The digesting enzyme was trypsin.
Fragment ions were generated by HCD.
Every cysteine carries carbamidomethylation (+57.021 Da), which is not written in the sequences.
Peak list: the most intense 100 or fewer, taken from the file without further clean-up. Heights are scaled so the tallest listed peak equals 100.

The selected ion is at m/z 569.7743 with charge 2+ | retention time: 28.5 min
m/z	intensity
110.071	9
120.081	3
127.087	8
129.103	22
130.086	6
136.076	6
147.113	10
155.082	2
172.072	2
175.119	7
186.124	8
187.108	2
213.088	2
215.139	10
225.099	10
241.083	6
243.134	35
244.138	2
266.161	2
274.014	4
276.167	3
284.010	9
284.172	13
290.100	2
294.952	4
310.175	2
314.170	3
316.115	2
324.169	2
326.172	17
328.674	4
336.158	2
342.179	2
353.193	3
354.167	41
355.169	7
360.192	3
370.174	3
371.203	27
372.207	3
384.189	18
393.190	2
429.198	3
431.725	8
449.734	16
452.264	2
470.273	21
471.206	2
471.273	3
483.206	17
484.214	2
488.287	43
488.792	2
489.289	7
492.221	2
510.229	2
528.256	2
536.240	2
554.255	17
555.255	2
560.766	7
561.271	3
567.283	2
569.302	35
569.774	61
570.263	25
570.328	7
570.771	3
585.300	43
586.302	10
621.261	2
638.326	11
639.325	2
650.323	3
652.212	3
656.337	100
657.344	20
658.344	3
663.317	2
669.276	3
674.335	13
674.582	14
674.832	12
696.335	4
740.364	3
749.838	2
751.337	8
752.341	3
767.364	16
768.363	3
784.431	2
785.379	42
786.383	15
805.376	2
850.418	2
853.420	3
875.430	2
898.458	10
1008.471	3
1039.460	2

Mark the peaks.
147.113 y1, 284.172 y2, 371.203 y3, 470.273 y4, 585.300 y5, 656.337 y6, 328.674 y6++, 785.379 y7, 393.190 y7++, 898.458 y8, 449.734 y8++, 241.083 b2, 354.167 b3, 483.206 b4, 554.255 b5, 669.276 b6, 129.103 y1-H2O, 130.086 y1-NH3, 266.161 y2-H2O, 353.193 y3-H2O, 452.264 y4-H2O, 567.283 y5-H2O, 638.326 y6-H2O, 767.364 y7-H2O, 384.189 y7-H2O++, 336.158 b3-H2O, 536.240 b5-H2O, 213.088 a2, 326.172 a3, 560.766 prec-H2O++, 569.774 prec++, 187.108 internal VS, 215.139 internal EL-CO, 225.099 internal SH, 243.134 internal EL, 314.170 internal LEA, 316.115 internal EAD, 324.169 internal VSH, 429.198 internal LEAD, 110.071 immonium H, 244.138 internal EL 13C, 355.169 b3 13C, 372.207 y3 13C, 471.273 y4 13C, 484.214 b4 13C, 555.255 b5 13C, 561.271 prec-H2O++ 13C, 586.302 y5 13C, 639.325 y6-H2O 13C, 657.344 y6 13C, 658.344 y6 13C2, 768.363 y7-H2O 13C, 786.383 y7 13C

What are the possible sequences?
[-17.0265]-QELEADVSHK (confidence 99%)

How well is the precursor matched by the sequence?
Calculated m/z 569.7724 implies an error of +3.4 ppm.

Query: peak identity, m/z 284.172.
Ion: y2. m/z: 284.172. Corresponds to the last 2 residues (HK), charge 1+.